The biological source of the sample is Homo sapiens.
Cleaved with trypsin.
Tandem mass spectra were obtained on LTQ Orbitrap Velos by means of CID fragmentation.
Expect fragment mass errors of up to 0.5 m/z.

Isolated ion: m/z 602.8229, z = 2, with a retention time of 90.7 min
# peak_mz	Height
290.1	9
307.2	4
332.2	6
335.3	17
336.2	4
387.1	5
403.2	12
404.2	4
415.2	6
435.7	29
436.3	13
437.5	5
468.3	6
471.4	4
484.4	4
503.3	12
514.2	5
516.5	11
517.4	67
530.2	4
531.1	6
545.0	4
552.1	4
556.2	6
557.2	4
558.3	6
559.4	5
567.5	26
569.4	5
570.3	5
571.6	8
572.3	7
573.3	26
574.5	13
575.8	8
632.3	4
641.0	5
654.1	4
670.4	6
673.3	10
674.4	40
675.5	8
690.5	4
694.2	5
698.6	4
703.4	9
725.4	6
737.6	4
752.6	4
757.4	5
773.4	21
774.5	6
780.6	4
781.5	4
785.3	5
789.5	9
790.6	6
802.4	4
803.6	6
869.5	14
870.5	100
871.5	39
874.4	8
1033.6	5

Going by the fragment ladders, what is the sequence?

The precursor at m/z 602.8229 with charge 2+ has a neutral mass of 1203.631 Da.

In the y series, reading runs from the C-terminus and begins at water plus a proton (19.018):
y(n) 332.2: +313.2 = a gap (residues unknown)
y(n) 403.2: +71.0 = A
y(n) 516.5: +113.3 = L/I
y(n) 573.3: +56.8 = G
y(n) 674.4: +101.1 = T
y(n) 773.4: +99.0 = V
y(n) 870.5: +97.1 = P
y(n) 1033.6: +163.1 = Y
Remainder from the last y ion to MH+: 171.0 = perhaps G + N (order unknown)

b-ion series, N-terminus onward, starting at 1.007 (a proton):
b(n) 335.3: +334.3 = a gap (residues unknown)
b(n) 632.3: +297.0 = perhaps C(+57.02) + H (order unknown)
b(n) 802.4: +170.1 = perhaps A + V, or G + L/I (order unknown)
MH+ minus water minus the last b ion: 384.2 = a gap (residues unknown)

Together the steps give {171.0}YPVTGLA{313.2}, with each open stretch written as its mass. L stands for leucine or isoleucine, which have the same mass.

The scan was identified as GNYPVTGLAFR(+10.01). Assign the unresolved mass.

GN weighs 171.064, for the gap of 171.0.
FR(+10.01) weighs 313.178, for the gap of 313.2.
Peptide mass: 1203.628 Da (calculated).

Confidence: secure
Fragment assignments: y_2 = 332.2, y_3 = 403.2, y_4 = 516.5, y_5 = 573.3, y_6 = 674.4, y_7 = 773.4, y_8 = 870.5, y_8²⁺ = 435.7, y_9 = 1033.6, y_9²⁺ = 517.4, b_3 = 335.3, b_6 = 632.3, b_8 = 802.4, b_4-NH3 = 415.2, b_5-NH3 = 514.2, b_8-NH3 = 785.3, a_3 = 307.2, y_6 iso1 = 675.5, y_8 iso1 = 871.5